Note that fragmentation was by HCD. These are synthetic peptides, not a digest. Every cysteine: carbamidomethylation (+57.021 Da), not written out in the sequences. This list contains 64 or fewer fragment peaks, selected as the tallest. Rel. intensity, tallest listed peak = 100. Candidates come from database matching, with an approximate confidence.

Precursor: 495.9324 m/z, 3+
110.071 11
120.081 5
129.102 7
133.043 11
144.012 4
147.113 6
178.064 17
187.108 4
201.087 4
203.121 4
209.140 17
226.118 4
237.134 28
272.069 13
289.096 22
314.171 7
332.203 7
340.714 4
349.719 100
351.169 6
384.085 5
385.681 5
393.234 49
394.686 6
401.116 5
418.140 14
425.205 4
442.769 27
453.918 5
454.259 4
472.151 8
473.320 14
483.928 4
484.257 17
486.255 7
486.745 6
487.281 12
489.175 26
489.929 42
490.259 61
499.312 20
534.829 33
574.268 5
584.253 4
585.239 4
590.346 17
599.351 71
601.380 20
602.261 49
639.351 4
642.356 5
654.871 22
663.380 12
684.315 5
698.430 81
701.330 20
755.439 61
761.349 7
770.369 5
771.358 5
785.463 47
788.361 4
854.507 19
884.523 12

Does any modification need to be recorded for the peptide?
No.

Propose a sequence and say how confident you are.
CQEAIVSPQARVK
Conf.: confident

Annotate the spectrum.
147.113	y1 +K
473.320	y4 +ARV
601.380	y5 +Q
698.430	y6 +P
349.719	y6 2+
785.463	y7 +S
393.234	y7 2+
884.523	y8 +V
442.769	y8 2+
499.312	y9 2+ +I
534.829	y10 2+ +A
599.351	y11 2+ +E
663.380	y12 2+ +Q
289.096	b2 +CQ
418.140	b3 +E
489.175	b4 +A
602.261	b5 +I
701.330	b6 +V
788.361	b7 +S
129.102	y1-H2O
590.346	y11-H2O 2+
654.871	y12-NH3 2+
272.069	b2-NH3
401.116	b3-NH3
472.151	b4-NH3
584.253	b5-H2O
585.239	b5-NH3
133.043	a1
574.268	a5
489.929	parent-H2O 3+
490.259	parent-NH3 3+
187.108	VS internal
201.087	EA internal
226.118	PQ internal
314.171	EAI internal

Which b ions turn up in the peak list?
b2, b3, b4, b5, b6 and b7.

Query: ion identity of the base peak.
The peak at m/z 349.719 comes from y6 2+, that is, the last 6 residues (PQARVK), charge 2+.

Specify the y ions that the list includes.
y1, y4, y5, y6, y7, y8, y9, y10, y11 and y12.